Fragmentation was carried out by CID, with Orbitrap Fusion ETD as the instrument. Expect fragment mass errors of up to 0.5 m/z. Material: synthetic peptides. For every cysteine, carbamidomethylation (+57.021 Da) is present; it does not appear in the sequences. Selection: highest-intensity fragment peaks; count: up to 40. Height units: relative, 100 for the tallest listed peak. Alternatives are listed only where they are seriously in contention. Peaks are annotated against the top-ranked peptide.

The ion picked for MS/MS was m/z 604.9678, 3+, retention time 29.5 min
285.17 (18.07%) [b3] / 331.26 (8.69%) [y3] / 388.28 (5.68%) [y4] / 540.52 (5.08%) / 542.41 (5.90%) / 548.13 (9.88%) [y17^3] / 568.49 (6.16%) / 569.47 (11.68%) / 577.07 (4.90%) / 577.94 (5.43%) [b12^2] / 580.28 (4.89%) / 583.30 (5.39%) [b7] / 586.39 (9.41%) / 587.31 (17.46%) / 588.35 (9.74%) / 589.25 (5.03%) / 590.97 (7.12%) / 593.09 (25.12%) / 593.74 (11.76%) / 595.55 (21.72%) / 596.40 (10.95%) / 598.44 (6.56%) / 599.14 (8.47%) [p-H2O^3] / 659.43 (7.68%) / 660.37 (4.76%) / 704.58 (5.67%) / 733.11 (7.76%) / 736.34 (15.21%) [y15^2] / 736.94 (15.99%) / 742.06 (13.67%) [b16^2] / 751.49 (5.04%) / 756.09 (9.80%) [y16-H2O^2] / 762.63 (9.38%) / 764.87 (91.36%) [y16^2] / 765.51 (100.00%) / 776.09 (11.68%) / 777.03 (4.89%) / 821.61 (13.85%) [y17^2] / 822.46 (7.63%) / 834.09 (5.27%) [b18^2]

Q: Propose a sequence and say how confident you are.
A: NGIGPGSHSEFAASIGSPK
Match probability: 99%